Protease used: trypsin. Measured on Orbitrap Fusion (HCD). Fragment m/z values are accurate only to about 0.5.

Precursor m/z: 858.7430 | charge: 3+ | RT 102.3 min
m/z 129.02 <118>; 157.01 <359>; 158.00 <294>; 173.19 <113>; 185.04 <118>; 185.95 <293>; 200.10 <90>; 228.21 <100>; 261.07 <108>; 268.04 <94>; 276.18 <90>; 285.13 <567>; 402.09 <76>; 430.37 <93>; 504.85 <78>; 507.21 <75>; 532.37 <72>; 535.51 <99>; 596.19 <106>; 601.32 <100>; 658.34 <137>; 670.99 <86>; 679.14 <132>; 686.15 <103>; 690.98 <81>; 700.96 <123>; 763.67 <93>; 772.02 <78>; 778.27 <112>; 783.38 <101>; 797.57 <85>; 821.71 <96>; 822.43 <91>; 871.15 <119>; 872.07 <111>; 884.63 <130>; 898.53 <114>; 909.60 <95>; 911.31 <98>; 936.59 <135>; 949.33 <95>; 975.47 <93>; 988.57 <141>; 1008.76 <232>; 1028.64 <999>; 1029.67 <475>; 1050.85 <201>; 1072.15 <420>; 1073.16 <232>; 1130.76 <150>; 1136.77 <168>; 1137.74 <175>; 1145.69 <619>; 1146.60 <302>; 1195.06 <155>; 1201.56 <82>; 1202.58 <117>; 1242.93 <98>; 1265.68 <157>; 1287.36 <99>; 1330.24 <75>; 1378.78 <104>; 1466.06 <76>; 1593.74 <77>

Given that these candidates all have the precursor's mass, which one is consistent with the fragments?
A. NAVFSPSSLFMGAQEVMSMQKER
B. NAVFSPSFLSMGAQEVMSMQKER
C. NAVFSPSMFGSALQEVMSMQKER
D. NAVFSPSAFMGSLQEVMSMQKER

C (NAVFSPSMFGSALQEVMSMQKER). b and y ions matched: 15 for A, 15 for B, 18 for C and 16 for D.

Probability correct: 99%
Peaks accounted for: 778.27 [y6] | 909.60 [y7] | 504.85 [y8++] | 1137.74 [y9] | 1265.68 [y10] | 1378.78 [y11] | 1593.74 [y14] | 797.57 [y14++] | 532.37 [y14+++] | 871.15 [y15++] | 936.59 [y16++] | 1028.64 [y18++] | 1145.69 [y20++] | 1195.06 [y21++] | 285.13 [b3] | 157.01 [y1-H2O] | 507.21 [y13-H2O+++] | 1072.15 [y19++ or b20++]